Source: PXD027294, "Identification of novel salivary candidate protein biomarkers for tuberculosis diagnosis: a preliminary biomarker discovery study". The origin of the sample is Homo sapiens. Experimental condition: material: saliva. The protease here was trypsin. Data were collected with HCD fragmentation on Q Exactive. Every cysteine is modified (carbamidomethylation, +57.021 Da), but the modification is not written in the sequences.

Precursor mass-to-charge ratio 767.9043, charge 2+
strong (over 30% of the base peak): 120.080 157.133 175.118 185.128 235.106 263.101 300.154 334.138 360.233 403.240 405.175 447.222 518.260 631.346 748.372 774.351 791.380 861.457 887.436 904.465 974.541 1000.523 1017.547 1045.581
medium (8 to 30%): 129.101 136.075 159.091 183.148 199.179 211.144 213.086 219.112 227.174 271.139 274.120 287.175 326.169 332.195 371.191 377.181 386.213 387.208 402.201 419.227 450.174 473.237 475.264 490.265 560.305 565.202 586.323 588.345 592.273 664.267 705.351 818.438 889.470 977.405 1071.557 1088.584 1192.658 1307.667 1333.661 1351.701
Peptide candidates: none found